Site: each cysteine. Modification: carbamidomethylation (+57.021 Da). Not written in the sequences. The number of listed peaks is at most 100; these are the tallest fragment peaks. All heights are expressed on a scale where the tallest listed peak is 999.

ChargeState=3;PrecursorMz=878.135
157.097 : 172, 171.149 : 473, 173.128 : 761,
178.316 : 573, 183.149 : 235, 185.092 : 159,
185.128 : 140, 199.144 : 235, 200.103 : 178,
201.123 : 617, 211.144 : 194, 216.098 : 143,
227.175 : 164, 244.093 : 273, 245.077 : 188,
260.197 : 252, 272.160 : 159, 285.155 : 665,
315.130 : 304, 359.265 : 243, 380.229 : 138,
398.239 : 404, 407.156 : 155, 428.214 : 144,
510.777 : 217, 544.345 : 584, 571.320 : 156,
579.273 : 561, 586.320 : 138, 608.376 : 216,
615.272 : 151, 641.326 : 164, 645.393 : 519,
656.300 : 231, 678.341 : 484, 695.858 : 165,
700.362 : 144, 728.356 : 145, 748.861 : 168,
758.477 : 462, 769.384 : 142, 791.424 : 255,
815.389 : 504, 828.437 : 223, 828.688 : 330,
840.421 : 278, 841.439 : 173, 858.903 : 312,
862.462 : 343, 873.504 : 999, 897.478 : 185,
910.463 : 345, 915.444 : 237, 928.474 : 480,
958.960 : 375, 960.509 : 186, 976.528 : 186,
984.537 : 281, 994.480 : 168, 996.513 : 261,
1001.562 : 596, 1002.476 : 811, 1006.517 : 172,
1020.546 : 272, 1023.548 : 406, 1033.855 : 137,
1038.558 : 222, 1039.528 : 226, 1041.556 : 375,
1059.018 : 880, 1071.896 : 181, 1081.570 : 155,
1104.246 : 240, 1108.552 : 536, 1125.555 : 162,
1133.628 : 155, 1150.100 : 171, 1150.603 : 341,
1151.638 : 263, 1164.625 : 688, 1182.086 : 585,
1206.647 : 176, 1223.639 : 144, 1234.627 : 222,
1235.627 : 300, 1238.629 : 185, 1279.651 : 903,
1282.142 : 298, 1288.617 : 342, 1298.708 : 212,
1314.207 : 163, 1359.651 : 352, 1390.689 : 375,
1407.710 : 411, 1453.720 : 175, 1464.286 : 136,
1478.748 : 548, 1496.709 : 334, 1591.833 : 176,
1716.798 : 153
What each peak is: y2 260.197; y3 359.265; y5 544.345; y6 645.393; y7 758.477; y8 873.504; y9 1001.562; y10 1164.625; y11 1279.651; y12 1407.710; y13 1478.748; y14 1591.833; b2 201.123; b3 272.160; b6 586.320; b7 700.362; b8 815.389; b9 928.474; b10 1041.556; y9-NH3 984.537; y12-NH3 1390.689; b9-H2O 910.463; b10-H2O 1023.548; a2 173.128; int. GQV 285.155; int. AQD 315.130; int. GQVI 398.239; int. QDY 407.156; int. LAQD 428.214
Putative peptide: TVASNLNDILLAQDYQDLTGQVIK (0.99)
Mods: none | Calculated mass: 2631.3756 Da | Share of listed intensity explained: 41% | Measured neutral mass: 2631.383 Da
Apparently also in the isolation window: VVPSAEGELTILHELSLELNKGDSLAIVGSSGSGK, 4+, precursor 877.47. Ions: b2 199.144; y7 579.273; y8 678.341; y9 791.424; y10 862.462; y14 1234.627

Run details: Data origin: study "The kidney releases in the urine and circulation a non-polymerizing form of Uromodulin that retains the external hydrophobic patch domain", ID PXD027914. Conditions of this sample: organism: Homo sapiens; method: Orbitrap Fusion Lumos, trypsin digest, EThcD. Digestion protease: trypsin. How were the ions fragmented? By HCD.